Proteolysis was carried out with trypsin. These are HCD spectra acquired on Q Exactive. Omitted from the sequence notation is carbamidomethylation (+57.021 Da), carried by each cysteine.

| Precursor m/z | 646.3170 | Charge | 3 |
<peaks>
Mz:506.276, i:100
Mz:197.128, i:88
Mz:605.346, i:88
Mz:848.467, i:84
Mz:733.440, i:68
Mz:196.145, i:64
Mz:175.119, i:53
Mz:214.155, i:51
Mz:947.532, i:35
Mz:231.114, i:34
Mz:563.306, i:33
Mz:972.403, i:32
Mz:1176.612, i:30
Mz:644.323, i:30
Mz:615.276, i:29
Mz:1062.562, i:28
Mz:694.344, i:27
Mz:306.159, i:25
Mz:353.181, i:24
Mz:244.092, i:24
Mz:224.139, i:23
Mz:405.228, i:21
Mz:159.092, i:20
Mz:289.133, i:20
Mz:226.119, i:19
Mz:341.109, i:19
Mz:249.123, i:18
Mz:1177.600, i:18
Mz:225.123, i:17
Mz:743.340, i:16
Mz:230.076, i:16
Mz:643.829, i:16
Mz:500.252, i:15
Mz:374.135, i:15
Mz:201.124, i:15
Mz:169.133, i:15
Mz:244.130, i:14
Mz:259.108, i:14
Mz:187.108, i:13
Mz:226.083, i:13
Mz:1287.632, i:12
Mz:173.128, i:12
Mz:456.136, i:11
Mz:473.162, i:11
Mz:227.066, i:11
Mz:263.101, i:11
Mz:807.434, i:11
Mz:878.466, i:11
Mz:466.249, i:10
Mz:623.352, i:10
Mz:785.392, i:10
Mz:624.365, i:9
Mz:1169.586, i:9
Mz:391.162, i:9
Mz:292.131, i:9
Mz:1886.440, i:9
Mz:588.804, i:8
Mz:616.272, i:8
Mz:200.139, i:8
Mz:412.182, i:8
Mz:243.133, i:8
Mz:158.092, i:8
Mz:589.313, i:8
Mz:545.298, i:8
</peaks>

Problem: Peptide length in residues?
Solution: 16 residues long.

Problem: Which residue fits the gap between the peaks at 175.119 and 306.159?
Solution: The difference is 131.040, which corresponds to methionine (M), residue mass 131.040.

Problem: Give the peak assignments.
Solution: 175.119: y1 +R; 306.159: y2 +M; 405.228: y3 +V; 506.276: y4 +T; 605.346: y5 +V; 733.440: y6 +K; 848.467: y7 +D; 947.532: y8 +V; 1062.562: y9 +D; 1176.612: y10 +N; 588.804: y10++; 158.092: y1-NH3; 289.133: y2-NH3; 1287.632: y11-NH3; 643.829: y11-H2O++; 644.323: y11-NH3++; 224.139: b2-H2O; 225.123: b2-NH3; 353.181: b3-H2O; 500.252: b4-H2O; 615.276: b5-H2O; 743.340: b6-H2O; 972.403: b8-H2O; 214.155: a2; 173.128: int(VT-CO); 201.124: int(VT); 230.076: int(ND); 243.133: int(IE); 244.092: int(DQ); 244.130: int(DK); 263.101: int(FD); 391.162: int(FDQ); 473.162: int(DQND)

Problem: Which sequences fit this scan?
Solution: QIEFDQNDVDKVTVMR [very strong]